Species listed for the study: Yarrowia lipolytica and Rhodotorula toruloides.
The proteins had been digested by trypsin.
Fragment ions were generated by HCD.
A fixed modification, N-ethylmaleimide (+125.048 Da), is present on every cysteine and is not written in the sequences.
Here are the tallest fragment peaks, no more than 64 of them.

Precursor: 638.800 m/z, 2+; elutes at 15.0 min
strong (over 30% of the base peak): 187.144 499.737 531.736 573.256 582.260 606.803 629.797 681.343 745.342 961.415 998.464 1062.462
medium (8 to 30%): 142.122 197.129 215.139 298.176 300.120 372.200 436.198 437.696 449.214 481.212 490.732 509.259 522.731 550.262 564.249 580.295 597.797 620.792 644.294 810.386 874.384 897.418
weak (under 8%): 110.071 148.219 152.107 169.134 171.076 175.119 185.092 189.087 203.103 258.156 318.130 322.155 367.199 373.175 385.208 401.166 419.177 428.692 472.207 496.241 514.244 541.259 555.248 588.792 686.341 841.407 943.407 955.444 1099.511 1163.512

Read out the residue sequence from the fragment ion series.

Precursor record: m/z 638.800 | charge 2+ | neutral mass 1275.585 Da.

y-ion series, C-terminus onward, starting at 19.018 (water plus a proton):
y1 175.119: +156.101 = R
y2 322.155: +147.036 = M(+15.99)
y3 436.198: +114.043 = N
y4 573.256: +137.058 = H
y5 644.294: +71.038 = A
y6 745.342: +101.048 = T
y7 874.384: +129.042 = E
y8 961.415: +87.031 = S
y9 1062.462: +101.047 = T
y10 1163.512: +101.050 = T
How far from the last y ion to MH+? 113.08 = L/I

b ladder from the N-terminus, baseline proton = 1.007:
b2 215.139: +214.132 = a gap (could be L/I + T, in either order)
b? 841.407: +626.268 = a stretch that the mass alone does not identify
b? 955.444: +114.037 = N
How far from the last b ion to MH+ minus water? 303.14 = a gap (could be M(+15.99) + R, in either order)

Peptide: LTTSETAHNM(+15.99)R | calculated mass: 1275.588 Da. The masses do not tell L from I, so that choice is not read from the ladders.

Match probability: 99%
Fragment matches: 110.071: imm. H; 171.076: internal TS-H2O; 175.119: y1; 185.092: internal TT-H2O; 187.144: a2; 189.087: internal TS; 197.129: b2-H2O; 203.103: internal TT; 215.139: b2; 258.156: y2-CH4SO; 298.176: b3-H2O; 300.120: internal TSE-H2O; 318.130: internal TSE; 322.155: y2; 372.200: y3-CH4SO; 373.175: y6^2+; 385.208: b4-H2O; 419.177: internal TTSE; 428.692: y7-H2O^2+; 436.198: y3; 437.696: y7^2+; 449.214: y8-CH4SO^2+; 472.207: y8-H2O^2+; 481.212: y8^2+; 499.737: y9-CH4SO^2+; 509.259: y4-CH4SO; 522.731: y9-H2O^2+; 531.736: y9^2+; 550.262: y10-CH4SO^2+; 555.248: y4-H2O; 573.256: y4; 580.295: y5-CH4SO; 582.260: y10^2+; 606.803: prec-CH4SO^2+; 629.797: prec-H2O^2+; 644.294: y5; 681.343: y6-CH4SO; 686.341: b7-H2O; 745.342: y6; 810.386: y7-CH4SO; 841.407: b8; 874.384: y7; 897.418: y8-CH4SO; 943.407: y8-H2O; 955.444: b9; 961.415: y8; 998.464: y9-CH4SO; 1062.462: y9; 1099.511: y10-CH4SO; 1163.512: y10